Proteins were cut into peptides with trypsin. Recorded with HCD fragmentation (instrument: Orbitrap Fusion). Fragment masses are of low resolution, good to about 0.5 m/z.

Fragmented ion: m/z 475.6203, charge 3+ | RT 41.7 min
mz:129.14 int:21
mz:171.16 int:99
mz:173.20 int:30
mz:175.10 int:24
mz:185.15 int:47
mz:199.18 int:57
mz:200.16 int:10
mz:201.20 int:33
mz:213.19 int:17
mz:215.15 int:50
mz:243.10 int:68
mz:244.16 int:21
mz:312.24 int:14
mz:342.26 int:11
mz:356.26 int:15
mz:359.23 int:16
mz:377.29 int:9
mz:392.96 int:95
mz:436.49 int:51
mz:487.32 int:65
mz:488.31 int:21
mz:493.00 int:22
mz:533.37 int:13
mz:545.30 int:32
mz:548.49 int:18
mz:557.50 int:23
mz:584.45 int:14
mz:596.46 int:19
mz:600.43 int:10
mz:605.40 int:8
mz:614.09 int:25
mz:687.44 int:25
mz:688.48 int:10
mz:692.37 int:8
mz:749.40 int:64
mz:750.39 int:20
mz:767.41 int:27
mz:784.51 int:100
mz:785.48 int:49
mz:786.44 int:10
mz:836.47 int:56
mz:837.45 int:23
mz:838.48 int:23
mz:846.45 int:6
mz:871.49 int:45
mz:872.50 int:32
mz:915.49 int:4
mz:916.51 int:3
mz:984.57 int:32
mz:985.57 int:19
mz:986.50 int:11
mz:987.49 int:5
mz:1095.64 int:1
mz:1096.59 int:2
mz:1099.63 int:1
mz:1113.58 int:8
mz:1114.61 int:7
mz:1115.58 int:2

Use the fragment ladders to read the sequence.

Precursor m/z 475.6203, charge 3+, neutral mass 1423.839 Da.

From the C-terminus, the y series, with water plus one proton (19.018) as its origin:
y1 175.10: +156.08 = R
y(n) 487.32: +312.22 = possibly R + R
y(n) 600.43: +113.11 = L/I
y(n) 687.44: +87.01 = S
y(n) 784.51: +97.07 = P
y(n) 871.49: +86.98 = S
y(n) 984.57: +113.08 = L/I
y(n) 1113.58: +129.01 = E
Subtracting the last y ion from MH+: 311.27 = a stretch that the mass alone does not identify

b ladder (N-terminus first), start = proton (1.007):
b2 199.18: +198.17 = tentatively P + T, or V + V, order unknown
b3 312.24: +113.06 = L/I

Putting the steps together: <198.17>LELSPSL<312.22>R. This is not a full sequence. Each L may be isoleucine.

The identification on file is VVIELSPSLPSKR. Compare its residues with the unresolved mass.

198.17 = VV (calculated 198.137)
312.22 = PSK (calculated 312.180)
Calculated mass 1423.840 Da; observed 1423.839 Da.

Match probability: 99%
Fragment matches: {"a2": 171.16, "y1": 175.10, "b2": 199.18, "b3": 312.24, "y7^2+": 392.96, "y8^2+": 436.49, "y4": 487.32, "y4 isotope": 488.31, "y9^2+": 493.00, "y10-H2O^2+": 548.49, "y10^2+": 557.50, "y5": 600.43, "y11^2+": 614.09, "y6": 687.44, "y6 isotope": 688.48, "y7-NH3": 767.41, "y7": 784.51, "y7 isotope": 785.48, "y8": 871.49, "y8 isotope": 872.50, "y9": 984.57, "y9 isotope": 985.57, "y10-H2O": 1095.64, "y10": 1113.58}